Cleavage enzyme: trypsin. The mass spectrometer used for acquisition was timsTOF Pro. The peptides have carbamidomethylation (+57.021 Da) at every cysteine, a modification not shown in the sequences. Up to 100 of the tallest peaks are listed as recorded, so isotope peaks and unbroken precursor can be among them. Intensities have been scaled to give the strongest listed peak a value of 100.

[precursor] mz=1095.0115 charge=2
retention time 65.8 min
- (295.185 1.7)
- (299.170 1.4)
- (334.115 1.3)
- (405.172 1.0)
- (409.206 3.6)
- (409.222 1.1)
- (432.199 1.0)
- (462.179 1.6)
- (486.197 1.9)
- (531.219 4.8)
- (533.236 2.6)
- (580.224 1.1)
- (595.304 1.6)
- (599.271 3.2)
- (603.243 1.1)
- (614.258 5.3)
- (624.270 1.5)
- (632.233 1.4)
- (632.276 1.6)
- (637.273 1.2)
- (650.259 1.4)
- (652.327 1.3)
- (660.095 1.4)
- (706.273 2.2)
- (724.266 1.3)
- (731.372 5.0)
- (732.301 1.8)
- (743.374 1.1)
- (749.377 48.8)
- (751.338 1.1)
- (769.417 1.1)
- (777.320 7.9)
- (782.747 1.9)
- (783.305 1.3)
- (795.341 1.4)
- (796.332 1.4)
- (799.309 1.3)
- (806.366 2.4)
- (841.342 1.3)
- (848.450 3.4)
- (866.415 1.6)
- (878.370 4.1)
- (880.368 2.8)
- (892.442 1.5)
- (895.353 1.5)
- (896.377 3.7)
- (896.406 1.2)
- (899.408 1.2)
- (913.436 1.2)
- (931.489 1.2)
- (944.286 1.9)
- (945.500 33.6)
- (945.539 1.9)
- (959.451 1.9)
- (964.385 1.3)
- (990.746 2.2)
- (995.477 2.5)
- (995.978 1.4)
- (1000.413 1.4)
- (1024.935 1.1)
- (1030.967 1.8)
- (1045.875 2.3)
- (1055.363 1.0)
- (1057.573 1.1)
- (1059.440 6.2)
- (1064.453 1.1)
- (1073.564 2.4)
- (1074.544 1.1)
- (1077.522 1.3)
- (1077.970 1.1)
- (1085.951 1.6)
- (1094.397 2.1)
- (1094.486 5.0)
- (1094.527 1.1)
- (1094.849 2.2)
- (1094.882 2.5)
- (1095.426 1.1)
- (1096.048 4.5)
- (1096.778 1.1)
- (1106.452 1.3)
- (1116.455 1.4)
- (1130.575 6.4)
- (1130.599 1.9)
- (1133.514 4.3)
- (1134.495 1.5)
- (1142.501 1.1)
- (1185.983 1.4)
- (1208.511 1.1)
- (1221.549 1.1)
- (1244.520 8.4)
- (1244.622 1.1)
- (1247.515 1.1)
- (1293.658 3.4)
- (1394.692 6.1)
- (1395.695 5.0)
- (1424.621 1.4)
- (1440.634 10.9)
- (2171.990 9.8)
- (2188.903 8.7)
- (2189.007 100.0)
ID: AEVCATYTYGQPVPGSVDFK - 99%
Theoretical neutral mass: 2188.0147 Da; Explained intensity: 66%; Precursor neutral mass: 2188.008 Da
Interpreted peaks: 409.21 y3, 531.22 b5, 595.30 y5, 614.26 b6-18, 632.28 b6, 652.33 y6, 731.37 y7-18, 749.38 y7, 777.32 b7-18, 795.34 b7, 848.45 y8, 878.37 b8-18, 896.38 b8, 945.50 y9, 1059.44 b9, 1073.56 y10, 1116.46 b10, 1130.58 y11, 1244.52 b11, 1293.66 y12, 1394.69 y13, 1395.70 y13+i, 1440.63 b13, 2189.01 parent